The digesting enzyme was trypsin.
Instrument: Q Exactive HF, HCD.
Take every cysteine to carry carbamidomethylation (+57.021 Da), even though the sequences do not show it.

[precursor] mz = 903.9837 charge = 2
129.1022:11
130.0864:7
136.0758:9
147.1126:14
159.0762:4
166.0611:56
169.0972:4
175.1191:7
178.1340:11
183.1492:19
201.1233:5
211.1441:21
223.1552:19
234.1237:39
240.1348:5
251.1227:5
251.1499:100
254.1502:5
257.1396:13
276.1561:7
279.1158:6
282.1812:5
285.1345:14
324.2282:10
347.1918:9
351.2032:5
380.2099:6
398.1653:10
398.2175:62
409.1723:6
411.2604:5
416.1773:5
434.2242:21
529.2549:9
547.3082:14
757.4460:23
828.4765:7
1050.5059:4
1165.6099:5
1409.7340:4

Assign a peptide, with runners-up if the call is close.
- IHFMLSSYAPIISAEK (prob. 99%)

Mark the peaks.
y1-H2O (129.1022); y1-NH3 (130.0864); Imm-Y (136.0758); y1 (147.1126); internal SA (159.0762); internal AP (169.0972); internal PI-CO (183.1492); internal LS (201.1233); internal PI (211.1441); a2 (223.1552); internal FM-CO (251.1227); b2 (251.1499); internal HF-CO (257.1396); y2 (276.1561); internal FM (279.1158); internal API (282.1812); internal HF (285.1345); internal PII (324.2282); y3 (347.1918); b3-H2O (380.2099); b3 (398.2175); internal SSYA (409.1723); internal PIIS (411.2604); internal HFM (416.1773); y4 (434.2242); b4 (529.2549); y5 (547.3082); y7 (757.4460); y8 (828.4765); b9 (1050.5059); y11 (1165.6099); y13 (1409.7340)

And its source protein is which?
Tubulin alpha-2 chain (TUBA2, P09205), residues 265 to 280; it is shared, with other genes numbering 1.

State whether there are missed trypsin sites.
Zero.

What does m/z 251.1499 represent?
m/z 251.1499 is labelled b2, which refers to the first 2 residues (IH), charge 1+.

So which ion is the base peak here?
m/z 251.1499 is labelled b2, which refers to the first 2 residues (IH), charge 1+.